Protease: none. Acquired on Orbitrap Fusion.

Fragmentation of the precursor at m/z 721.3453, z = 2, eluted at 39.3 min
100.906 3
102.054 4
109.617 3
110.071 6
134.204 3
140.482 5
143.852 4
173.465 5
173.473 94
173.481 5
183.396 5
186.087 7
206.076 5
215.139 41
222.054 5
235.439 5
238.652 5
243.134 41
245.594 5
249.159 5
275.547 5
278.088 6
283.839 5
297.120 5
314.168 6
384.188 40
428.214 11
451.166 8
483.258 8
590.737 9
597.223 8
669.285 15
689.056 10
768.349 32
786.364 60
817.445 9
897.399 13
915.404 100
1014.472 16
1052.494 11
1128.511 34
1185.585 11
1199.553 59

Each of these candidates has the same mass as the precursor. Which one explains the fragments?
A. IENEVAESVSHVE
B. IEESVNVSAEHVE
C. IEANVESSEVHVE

C. Matching the b and y ions to the spectrum gives 4 for A, 3 for B and 10 for C.

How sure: 99%
Fragment matches: E immonium = 102.054, H immonium = 110.071, int(AN) = 186.087, a2+ = 215.139, b2+ = 243.134, b3+ = 314.168, y3+ = 384.188, b4+ = 428.214, y4+ = 483.258, y7-H2O+ = 768.349, y7+ = 786.364, y8-H2O+ = 897.399, y8+ = 915.404, y9+ = 1014.472, y10+ = 1128.511, y11+ = 1199.553